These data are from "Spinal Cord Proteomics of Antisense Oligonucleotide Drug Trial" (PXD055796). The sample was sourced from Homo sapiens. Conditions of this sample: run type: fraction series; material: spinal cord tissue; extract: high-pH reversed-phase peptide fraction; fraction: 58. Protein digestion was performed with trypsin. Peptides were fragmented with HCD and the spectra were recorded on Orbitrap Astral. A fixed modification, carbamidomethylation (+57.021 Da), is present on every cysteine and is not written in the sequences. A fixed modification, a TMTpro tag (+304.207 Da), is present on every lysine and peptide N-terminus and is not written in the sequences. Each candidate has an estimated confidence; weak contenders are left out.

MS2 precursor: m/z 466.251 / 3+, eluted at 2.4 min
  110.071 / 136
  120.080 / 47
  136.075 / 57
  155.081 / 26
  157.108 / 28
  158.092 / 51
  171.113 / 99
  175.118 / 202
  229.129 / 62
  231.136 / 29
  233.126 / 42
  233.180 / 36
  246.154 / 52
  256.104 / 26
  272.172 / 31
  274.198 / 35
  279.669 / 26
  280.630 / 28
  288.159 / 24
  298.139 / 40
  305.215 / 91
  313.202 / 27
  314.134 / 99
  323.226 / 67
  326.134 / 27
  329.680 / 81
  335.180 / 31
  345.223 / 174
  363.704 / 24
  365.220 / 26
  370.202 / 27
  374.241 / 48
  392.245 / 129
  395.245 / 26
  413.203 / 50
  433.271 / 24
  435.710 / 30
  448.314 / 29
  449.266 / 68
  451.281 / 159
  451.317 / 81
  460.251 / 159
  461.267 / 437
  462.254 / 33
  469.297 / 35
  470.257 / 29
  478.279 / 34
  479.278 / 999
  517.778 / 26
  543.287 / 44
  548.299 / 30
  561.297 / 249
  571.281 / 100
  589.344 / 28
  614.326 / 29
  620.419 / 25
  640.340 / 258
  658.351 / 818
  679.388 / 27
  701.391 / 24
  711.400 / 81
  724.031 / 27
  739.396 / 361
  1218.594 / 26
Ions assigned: 175.118 y1+, 246.154 y2+, 345.223 y3+, 460.251 y4+, 561.297 y5+, 658.351 y6+, 329.680 y6++, 392.245 b1+, 479.278 b2+, 739.396 b4+, 157.108 y1-H2O+, 158.092 y1-NH3+, 229.129 y2-NH3+, 543.287 y5-H2O+, 640.340 y6-H2O+, 461.267 b2-H2O+, 451.281 a2+, 711.400 a4+, 171.113 internal VA, 314.134 internal PTD, 413.203 internal PTDV, 136.075 Imm-Y, 305.215 cleaved tag
Call: SSPYPTDVAR (99%)
Molecular formula: C55[13C]7H98N14[15N]2O20; Theoretical neutral mass: 1395.7319 Da; Bond coverage: 8 of 9; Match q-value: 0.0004; Precursor neutral mass: 1395.731 Da